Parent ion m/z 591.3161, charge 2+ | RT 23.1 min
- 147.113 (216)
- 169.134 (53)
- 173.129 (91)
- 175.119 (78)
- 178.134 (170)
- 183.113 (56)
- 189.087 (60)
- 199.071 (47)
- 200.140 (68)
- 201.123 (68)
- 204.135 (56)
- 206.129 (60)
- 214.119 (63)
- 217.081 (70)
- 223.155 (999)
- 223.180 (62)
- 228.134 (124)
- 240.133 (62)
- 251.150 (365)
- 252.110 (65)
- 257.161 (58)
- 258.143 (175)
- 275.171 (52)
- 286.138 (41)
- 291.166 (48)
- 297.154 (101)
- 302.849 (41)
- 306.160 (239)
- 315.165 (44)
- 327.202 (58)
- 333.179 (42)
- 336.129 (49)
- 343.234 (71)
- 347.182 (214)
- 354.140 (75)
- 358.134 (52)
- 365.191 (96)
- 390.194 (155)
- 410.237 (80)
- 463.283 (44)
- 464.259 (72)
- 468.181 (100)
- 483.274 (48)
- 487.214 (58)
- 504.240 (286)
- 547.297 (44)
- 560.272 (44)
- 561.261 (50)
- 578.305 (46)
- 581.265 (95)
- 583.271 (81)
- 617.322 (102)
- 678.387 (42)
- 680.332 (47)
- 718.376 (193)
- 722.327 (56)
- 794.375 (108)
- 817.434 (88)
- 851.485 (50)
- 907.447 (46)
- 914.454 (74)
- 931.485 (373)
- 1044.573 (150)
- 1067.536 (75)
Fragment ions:
147.113	y1 +K
333.179	y3 +GE
390.194	y4 +G
504.240	y5 +N
617.322	y6 +I
718.376	y7 +T
817.434	y8 +V
931.485	y9 +N
1044.573	y10 +I
251.150	b2 +HI
365.191	b3 +N
464.259	b4 +V
678.387	b6 +TI
258.143	y2-H2O
315.165	y3-H2O
487.214	y5-NH3
914.454	y9-NH3
347.182	b3-H2O
547.297	b5-H2O
223.155	a2
173.129	internal VT-CO
183.113	internal VT-H2O
200.140	internal IN-CO
201.123	internal VT
214.119	internal NV
228.134	internal IN
327.202	internal INV
358.134	internal NGGE
Potential peptides:
1. HINVTINGGEK 99%
Modified residues: none
Matched intensity: 63%
Backbone bonds with an ion: 9 of 10
Protein match: Multidrug resistance-associated protein 1 (ABCC1, P33527)
Residues: 1312-1322
Species: Homo sapiens
Residues whose order the peaks leave open: G9-E10

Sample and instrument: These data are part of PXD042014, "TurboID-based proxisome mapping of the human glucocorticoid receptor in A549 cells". The sample was prepared from Homo sapiens. Conditions of this sample: strain: A549; material: cells; extract: streptavidin pull-down of biotinylated proteins. For digestion, trypsin was used. MS2 spectra: HCD, acquired on Q Exactive HF.